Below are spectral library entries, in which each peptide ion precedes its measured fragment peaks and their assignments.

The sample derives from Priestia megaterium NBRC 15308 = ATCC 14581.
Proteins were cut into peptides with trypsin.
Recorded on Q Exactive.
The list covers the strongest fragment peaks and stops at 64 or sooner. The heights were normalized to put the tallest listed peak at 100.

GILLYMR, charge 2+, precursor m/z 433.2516
```
m/z 61.9602; abundance 3
m/z 67.5100; abundance 8
m/z 67.5144; abundance 3
m/z 67.5174; abundance 2
m/z 67.5203; abundance 1
m/z 69.0704; abundance 2
m/z 70.0657; abundance 20
m/z 70.1280; abundance 1
m/z 71.0861; abundance 15
m/z 72.0814; abundance 7
m/z 73.0475; abundance 8
m/z 75.0442; abundance 4
m/z 75.0559; abundance 14
m/z 79.8923; abundance 1
m/z 84.0447; abundance 2
m/z 84.0813; abundance 5
m/z 85.1017; abundance 14
m/z 86.0969; abundance 100; id immonium L/I
m/z 86.2303; abundance 1
m/z 87.0557; abundance 2
m/z 91.0581; abundance 1
m/z 116.0706; abundance 2
m/z 120.0808; abundance 4
m/z 129.1022; abundance 4
m/z 130.0648; abundance 2
m/z 136.0755; abundance 16; id immonium Y
m/z 138.5706; abundance 1
m/z 143.1178; abundance 97; id a2
m/z 149.0233; abundance 8
m/z 151.0416; abundance 4
m/z 171.1128; abundance 23; id b2
m/z 173.1282; abundance 18
m/z 175.1188; abundance 11; id y1
m/z 187.6409; abundance 1
m/z 198.6917; abundance 1
m/z 199.1808; abundance 11; id int IL-CO
m/z 201.1232; abundance 1
m/z 209.1335; abundance 1
m/z 227.1745; abundance 1; id int IL
m/z 239.1754; abundance 3
m/z 284.1953; abundance 4; id b3
m/z 306.1594; abundance 3; id y2
m/z 340.2060; abundance 1
m/z 345.0132; abundance 2
m/z 361.0257; abundance 5
m/z 363.0233; abundance 7
m/z 407.2381; abundance 2
m/z 411.6190; abundance 4
m/z 469.2209; abundance 6; id y3
m/z 500.7376; abundance 1
```
Certainty: fairly confident, 95%

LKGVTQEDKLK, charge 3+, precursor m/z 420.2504
```
m/z 101.0712; abundance 3; id immonium Q
m/z 101.1075; abundance 1; id immonium K
m/z 102.0553; abundance 2; id immonium E
m/z 110.0714; abundance 2
m/z 119.0817; abundance 2
m/z 129.1022; abundance 100; id y1-H2O
m/z 130.0863; abundance 9; id y1-NH3
m/z 136.0756; abundance 2
m/z 147.1127; abundance 8; id y1
m/z 149.0233; abundance 5
m/z 157.0971; abundance 5
m/z 175.1187; abundance 3
m/z 186.1360; abundance 1; id y3-NH3++
m/z 197.1644; abundance 2
m/z 212.1027; abundance 1
m/z 213.6568; abundance 2
m/z 225.1597; abundance 2; id b2-NH3
m/z 226.1190; abundance 3
m/z 230.1133; abundance 4
m/z 240.1341; abundance 1; id int GVT-H2O
m/z 242.1859; abundance 4; id b2
m/z 244.1293; abundance 2
m/z 258.1441; abundance 1; id int GVT
m/z 260.1965; abundance 4; id y2
m/z 313.1876; abundance 2
m/z 337.1508; abundance 1
m/z 355.1622; abundance 1
m/z 359.1554; abundance 1; id int TQE
m/z 368.2289; abundance 2
m/z 370.2807; abundance 2; id y3-H2O
m/z 388.2913; abundance 4; id y3
m/z 395.7084; abundance 2
m/z 468.2452; abundance 3
m/z 474.1833; abundance 1; id int TQED
m/z 486.2555; abundance 2; id int EDKL
m/z 503.3180; abundance 3; id y4
m/z 579.2777; abundance 1
m/z 614.3489; abundance 2; id y5-H2O
m/z 632.3598; abundance 5; id y5
m/z 715.3624; abundance 1
m/z 743.3929; abundance 4; id y6-NH3
m/z 782.4001; abundance 1
m/z 808.4194; abundance 4
m/z 861.4697; abundance 4; id y7
```
Certainty: confident, 99%